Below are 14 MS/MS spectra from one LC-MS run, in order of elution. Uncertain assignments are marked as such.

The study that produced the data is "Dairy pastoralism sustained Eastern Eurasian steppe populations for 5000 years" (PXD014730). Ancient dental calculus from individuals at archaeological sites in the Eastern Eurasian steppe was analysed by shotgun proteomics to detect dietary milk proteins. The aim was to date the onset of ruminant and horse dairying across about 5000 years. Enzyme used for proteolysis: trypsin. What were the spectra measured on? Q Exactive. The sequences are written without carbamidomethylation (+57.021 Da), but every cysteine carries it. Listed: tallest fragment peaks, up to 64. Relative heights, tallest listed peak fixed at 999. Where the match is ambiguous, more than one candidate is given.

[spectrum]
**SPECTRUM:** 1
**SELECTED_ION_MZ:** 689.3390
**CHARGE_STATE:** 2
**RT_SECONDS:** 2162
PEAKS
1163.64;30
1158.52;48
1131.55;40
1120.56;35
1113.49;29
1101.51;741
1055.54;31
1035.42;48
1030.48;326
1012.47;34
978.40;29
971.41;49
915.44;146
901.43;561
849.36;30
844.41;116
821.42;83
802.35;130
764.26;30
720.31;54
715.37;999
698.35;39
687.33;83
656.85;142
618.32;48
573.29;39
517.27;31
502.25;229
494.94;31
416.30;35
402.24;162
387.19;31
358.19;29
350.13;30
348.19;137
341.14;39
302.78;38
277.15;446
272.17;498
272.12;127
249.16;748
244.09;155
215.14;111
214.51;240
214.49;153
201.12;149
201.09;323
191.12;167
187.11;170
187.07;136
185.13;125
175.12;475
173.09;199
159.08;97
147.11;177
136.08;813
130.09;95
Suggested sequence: not identified

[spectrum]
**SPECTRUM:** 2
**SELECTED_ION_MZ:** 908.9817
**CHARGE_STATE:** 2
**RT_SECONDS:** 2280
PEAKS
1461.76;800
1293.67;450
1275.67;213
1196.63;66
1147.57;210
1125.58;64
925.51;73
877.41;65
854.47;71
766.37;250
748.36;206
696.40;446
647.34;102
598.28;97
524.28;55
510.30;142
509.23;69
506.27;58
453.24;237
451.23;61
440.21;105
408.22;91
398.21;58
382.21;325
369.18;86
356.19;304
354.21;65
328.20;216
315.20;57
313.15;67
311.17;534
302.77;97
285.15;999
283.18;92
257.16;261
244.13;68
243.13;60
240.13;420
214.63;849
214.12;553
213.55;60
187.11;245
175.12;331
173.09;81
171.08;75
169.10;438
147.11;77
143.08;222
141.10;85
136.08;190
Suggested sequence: AAAAAEAVKAAEAEAEKSK as its M+1 isotope
Match confidence: 0.75
Assignments:
m/z 285.15: b4
m/z 214.12: b3
m/z 356.19: b5
m/z 257.16: a4
m/z 143.08: b2
m/z 328.20: a5
m/z 147.11: y1
m/z 925.51: b11
m/z 854.47: b10
m/z 1125.58: b13

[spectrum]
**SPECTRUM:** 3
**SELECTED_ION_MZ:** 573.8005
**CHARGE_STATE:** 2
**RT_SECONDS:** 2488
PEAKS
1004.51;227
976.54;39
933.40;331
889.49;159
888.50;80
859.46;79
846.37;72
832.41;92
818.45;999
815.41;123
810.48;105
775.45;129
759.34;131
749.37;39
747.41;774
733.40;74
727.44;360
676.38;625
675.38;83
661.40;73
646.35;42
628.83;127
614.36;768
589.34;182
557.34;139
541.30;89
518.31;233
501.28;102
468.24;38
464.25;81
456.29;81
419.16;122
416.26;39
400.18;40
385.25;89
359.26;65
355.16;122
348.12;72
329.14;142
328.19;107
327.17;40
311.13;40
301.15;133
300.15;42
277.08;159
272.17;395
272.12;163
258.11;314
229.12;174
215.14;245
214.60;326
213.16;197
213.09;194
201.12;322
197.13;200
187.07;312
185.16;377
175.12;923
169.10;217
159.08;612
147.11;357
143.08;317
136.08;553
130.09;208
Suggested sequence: AAEM[+15.9949]IGTAIPR as its M+1 isotope
Match confidence: 0.90
Assignments:
m/z 175.12: y1
m/z 614.36: y6
m/z 272.17: y2
m/z 727.44: y7
m/z 143.08: b2
m/z 272.12: b3
m/z 557.34: y5
m/z 355.16: b4-CH4SO
m/z 419.16: b4
m/z 810.48: y8-CH4SO
m/z 385.25: y3
m/z 541.30: precursor-CH4SO++
m/z 456.29: y4
m/z 348.12: int(AEM[+15.9949])
m/z 468.24: b5-CH4SO

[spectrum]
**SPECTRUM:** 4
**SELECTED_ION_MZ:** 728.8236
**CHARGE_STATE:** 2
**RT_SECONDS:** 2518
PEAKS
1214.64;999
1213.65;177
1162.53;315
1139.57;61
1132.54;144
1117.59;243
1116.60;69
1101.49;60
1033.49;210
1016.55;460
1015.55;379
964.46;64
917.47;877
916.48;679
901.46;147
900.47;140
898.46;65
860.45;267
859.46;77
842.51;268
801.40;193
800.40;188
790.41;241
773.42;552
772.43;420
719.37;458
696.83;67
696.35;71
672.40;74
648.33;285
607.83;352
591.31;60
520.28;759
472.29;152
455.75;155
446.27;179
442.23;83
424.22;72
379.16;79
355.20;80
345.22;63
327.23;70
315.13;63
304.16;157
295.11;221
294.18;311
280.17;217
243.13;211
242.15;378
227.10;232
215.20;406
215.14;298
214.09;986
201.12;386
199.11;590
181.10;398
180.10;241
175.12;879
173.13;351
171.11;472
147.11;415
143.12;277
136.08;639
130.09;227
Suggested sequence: unknown

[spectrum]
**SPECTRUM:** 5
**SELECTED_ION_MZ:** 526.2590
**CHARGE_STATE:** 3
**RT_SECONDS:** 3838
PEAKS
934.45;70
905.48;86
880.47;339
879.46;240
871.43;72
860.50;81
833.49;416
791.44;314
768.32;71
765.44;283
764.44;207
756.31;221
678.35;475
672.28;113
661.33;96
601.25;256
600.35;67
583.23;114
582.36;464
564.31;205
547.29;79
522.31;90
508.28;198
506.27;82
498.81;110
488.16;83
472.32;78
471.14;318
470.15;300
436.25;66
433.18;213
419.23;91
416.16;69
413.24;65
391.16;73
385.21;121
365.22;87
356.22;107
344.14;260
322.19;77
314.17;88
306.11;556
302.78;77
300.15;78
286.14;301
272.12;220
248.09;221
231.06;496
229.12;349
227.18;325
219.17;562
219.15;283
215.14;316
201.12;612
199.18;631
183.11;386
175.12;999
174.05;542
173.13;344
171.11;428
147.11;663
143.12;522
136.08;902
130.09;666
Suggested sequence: QEDDLANINQW[+3.9949]VK
Match confidence: 0.90
Assignments:
m/z 130.09: y1-NH3
m/z 147.11: y1
m/z 678.35: y5
m/z 471.14: b4-NH3
m/z 791.44: y6
m/z 470.15: b4-H2O
m/z 344.14: int(DDL)
m/z 601.25: b5
m/z 433.18: int(NQW[+3.9949])
m/z 564.31: y4
m/z 583.23: b5-H2O
m/z 672.28: b6
m/z 661.33: y5-NH3
m/z 419.23: y3-NH3
m/z 905.48: y7
m/z 488.16: b4
m/z 547.29: y4-NH3
m/z 300.15: int(DLA)
m/z 768.32: b7-H2O
m/z 436.25: y3

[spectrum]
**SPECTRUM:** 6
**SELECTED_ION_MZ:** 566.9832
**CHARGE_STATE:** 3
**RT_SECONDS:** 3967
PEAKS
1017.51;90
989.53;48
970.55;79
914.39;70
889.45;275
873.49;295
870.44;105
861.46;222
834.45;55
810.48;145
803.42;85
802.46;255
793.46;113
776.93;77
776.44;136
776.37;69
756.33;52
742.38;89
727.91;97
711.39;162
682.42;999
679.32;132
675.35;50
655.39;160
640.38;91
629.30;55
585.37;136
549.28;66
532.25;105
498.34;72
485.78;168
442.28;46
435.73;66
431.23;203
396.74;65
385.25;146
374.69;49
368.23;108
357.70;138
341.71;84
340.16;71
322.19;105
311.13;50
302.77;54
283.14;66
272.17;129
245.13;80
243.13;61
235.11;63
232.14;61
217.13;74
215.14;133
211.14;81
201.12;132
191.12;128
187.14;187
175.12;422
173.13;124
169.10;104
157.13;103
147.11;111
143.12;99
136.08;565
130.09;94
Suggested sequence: unknown

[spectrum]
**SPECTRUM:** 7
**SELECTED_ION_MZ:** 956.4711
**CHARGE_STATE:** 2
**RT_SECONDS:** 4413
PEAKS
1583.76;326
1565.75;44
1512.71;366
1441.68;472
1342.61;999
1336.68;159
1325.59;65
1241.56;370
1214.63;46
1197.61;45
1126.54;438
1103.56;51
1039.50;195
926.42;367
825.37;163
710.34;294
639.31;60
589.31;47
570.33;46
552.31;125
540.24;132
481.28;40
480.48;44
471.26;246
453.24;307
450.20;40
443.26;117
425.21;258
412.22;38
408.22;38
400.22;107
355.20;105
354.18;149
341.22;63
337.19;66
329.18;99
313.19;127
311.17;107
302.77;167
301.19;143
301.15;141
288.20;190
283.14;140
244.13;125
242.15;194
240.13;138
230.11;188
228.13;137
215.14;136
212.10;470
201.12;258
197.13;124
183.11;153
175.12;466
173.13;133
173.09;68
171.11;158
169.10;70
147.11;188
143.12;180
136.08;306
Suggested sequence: unassigned

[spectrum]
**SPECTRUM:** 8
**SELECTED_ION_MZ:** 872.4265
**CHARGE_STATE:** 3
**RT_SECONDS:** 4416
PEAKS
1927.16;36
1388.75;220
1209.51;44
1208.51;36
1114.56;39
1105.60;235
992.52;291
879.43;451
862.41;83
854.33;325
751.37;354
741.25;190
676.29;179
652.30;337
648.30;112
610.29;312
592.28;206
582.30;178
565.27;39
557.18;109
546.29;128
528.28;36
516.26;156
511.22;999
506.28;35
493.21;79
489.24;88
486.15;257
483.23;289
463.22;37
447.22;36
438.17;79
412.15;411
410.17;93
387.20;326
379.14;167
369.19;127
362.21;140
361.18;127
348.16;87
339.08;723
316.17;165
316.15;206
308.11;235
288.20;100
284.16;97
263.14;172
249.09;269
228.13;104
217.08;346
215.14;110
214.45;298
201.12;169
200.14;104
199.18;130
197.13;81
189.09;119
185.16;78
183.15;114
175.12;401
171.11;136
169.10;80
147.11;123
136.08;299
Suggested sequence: SEVFTTAEDNQPAVMIQVYQGER as its M+3 isotope
Match confidence: 0.85
Other possibilities: SEVFTTAEDN[+0.9840]QPAVMIQVYQGER as its M+2 isotope [0.05]
The extra dalton could be deamidation or an isotope peak.
Assignments, taking the likeliest candidate:
m/z 879.43: y7
m/z 175.12: y1
m/z 751.37: y6
m/z 217.08: b2
m/z 652.30: y5
m/z 136.08: Imm-Y
m/z 992.52: y8
m/z 316.15: b3
m/z 361.18: y3
m/z 189.09: a2
m/z 489.24: y4
m/z 862.41: y7-NH3
m/z 463.22: b4

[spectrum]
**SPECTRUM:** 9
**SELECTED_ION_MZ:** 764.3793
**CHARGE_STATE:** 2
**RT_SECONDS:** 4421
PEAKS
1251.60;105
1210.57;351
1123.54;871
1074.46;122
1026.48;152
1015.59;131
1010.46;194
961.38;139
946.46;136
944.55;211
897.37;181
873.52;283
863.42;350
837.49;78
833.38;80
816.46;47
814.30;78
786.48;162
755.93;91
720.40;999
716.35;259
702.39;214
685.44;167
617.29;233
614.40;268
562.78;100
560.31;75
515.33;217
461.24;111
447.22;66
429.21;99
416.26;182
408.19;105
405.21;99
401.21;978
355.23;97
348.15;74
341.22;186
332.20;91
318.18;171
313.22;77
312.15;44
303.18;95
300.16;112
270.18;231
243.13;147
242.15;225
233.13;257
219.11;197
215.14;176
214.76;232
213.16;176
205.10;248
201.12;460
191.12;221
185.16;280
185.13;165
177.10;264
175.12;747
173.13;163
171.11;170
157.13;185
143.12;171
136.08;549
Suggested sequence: not identified

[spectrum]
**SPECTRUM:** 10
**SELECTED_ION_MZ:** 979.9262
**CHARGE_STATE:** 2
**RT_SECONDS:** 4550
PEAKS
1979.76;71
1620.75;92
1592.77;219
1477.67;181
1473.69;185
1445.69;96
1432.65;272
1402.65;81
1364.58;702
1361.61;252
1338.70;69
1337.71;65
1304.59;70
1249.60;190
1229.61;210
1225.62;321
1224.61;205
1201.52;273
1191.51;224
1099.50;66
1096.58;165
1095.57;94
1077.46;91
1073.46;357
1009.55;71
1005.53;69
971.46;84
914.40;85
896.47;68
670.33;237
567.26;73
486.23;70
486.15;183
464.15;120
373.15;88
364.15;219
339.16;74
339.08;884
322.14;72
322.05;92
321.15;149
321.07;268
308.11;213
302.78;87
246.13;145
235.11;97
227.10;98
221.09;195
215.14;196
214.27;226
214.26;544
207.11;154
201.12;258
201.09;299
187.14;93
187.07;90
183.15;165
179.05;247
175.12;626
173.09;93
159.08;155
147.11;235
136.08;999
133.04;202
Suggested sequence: YGTCIYQGRLW[+3.9949]AFCC
Match confidence: 0.85
Assignments:
m/z 136.08: Imm-Y
m/z 339.08: y2
m/z 1364.58: y10
m/z 1073.46: y8
m/z 1201.52: y9
m/z 321.07: y2-H2O
m/z 179.05: y1
m/z 1592.77: a13
m/z 133.04: Imm-C(cam)
m/z 221.09: b2
m/z 1473.69: b12
m/z 486.15: y3
m/z 1477.67: y11
m/z 464.15: b4-H2O
m/z 1445.69: a12
m/z 1620.75: b13
m/z 1402.65: b11
m/z 322.14: b3
m/z 1099.50: b9

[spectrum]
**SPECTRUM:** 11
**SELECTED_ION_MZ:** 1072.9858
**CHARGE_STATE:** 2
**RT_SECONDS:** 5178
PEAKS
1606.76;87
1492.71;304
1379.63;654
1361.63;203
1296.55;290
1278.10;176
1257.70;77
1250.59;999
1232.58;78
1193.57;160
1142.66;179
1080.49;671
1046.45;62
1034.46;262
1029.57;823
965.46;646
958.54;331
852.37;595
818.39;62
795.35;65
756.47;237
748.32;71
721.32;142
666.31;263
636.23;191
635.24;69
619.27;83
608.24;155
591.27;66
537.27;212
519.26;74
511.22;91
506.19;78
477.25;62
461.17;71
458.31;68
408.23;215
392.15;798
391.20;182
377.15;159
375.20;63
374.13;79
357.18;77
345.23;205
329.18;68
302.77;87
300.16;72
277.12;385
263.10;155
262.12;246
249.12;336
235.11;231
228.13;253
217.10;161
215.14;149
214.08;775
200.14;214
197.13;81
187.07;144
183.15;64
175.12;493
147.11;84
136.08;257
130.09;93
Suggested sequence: FEDFNLEGLDLGEEEW[+3.9949]AK
Match confidence: 0.90
Assignments:
m/z 1250.59: y11
m/z 392.15: b3
m/z 1080.49: y9
m/z 1379.63: y12
m/z 965.46: y8
m/z 852.37: y7
m/z 277.12: b2
m/z 249.12: a2
m/z 1492.71: y13
m/z 666.31: y5
m/z 228.13: int(NL)
m/z 262.12: int(FN)
m/z 235.11: int(DF-CO)
m/z 408.23: y3
m/z 200.14: y2-H2O
m/z 537.27: y4
m/z 1361.63: y12-H2O
m/z 636.23: b5-NH3
m/z 391.20: y3-NH3
m/z 1193.57: y10
m/z 377.15: int(DFN)
m/z 263.10: int(DF)
m/z 187.07: int(EG)
m/z 130.09: y1-NH3
m/z 1606.76: y14
m/z 147.11: y1
m/z 374.13: b3-H2O
m/z 1232.58: y11-H2O
m/z 506.19: int(EDFN)
m/z 357.18: int(NLE)
m/z 519.26: y4-H2O
m/z 300.16: int(LEG)
m/z 795.35: y6
m/z 375.20: int(FNL)

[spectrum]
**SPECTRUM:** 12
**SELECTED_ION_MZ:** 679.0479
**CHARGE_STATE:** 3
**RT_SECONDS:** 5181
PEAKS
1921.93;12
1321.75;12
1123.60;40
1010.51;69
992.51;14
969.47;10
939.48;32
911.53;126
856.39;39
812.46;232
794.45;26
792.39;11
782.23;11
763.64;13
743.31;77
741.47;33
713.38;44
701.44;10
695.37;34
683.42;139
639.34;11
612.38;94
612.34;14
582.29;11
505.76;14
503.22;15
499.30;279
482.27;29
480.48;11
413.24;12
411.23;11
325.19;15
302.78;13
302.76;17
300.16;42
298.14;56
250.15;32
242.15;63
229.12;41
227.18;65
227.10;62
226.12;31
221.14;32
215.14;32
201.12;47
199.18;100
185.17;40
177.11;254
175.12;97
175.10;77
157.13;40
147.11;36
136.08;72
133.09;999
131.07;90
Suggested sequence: ILADAGATPDALIEALPQVR as its M+1 isotope
Match confidence: 0.90
Assignments:
m/z 499.30: y4
m/z 812.46: y7
m/z 683.42: y6
m/z 199.18: a2
m/z 175.12: y1
m/z 612.38: y5
m/z 227.18: b2
m/z 713.38: b8
m/z 300.16: int(LAD)
m/z 695.37: b8-H2O
m/z 250.15: y4++
m/z 482.27: y4-NH3
m/z 794.45: y7-H2O
m/z 325.19: int(PQV)
m/z 612.34: b7
m/z 1321.75: y12
m/z 413.24: b4
m/z 639.34: int(PDALIE)
m/z 411.23: int(EALP)

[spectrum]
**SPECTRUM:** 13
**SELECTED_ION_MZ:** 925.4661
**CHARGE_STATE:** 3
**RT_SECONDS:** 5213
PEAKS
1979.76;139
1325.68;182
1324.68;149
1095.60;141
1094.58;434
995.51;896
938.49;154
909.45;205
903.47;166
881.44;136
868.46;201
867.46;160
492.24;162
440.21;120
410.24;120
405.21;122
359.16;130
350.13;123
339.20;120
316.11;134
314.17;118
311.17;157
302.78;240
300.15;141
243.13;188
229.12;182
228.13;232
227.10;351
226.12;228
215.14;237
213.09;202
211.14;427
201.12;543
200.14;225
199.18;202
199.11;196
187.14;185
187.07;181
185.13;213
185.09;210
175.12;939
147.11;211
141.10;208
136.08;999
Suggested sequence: ITTGANGLASFTDAQTEVGAYLVSETR as its M+2 isotope
Match confidence: 0.85
Assignments:
m/z 136.08: Imm-Y
m/z 175.12: y1
m/z 995.51: y9
m/z 201.12: int(EV-CO)
m/z 1094.58: y10
m/z 215.14: b2
m/z 228.13: int(VGA)
m/z 185.13: int(LA)
m/z 868.46: b10-H2O
m/z 187.14: a2
m/z 229.12: int(EV)
m/z 1325.68: y12 13C
m/z 187.07: int(DA)
m/z 492.24: y4
m/z 867.46: y7
m/z 938.49: y8
m/z 1324.68: y12
m/z 359.16: int(QTE)
m/z 405.21: y3

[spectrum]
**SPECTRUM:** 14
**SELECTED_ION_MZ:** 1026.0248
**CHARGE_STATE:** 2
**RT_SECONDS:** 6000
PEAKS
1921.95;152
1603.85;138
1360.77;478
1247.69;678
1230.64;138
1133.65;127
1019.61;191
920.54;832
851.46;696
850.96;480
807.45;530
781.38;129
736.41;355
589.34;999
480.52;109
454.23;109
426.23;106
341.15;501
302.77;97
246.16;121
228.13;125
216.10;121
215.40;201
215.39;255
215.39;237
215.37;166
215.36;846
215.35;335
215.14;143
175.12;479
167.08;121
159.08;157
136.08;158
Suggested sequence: SDFPN[+0.9840]QINNVLAFPGLFR as its M+1 isotope
Match confidence: 0.75
Other possibilities: SDFPNQ[+0.9840]INNVLAFPGLFR as its M+1 isotope [0.10]
Assignments, taking the likeliest candidate:
m/z 589.34: y5
m/z 920.54: y8
m/z 851.46: y15++ 13C
m/z 1247.69: y11
m/z 807.45: y7
m/z 341.15: int(PN[+0.9840]Q)
m/z 850.96: y15++
m/z 175.12: y1
m/z 1360.77: y12
m/z 736.41: y6
m/z 1019.61: y9
m/z 1603.85: y14
m/z 1133.65: y10
m/z 228.13: int(IN)
m/z 454.23: int(PN[+0.9840]QI)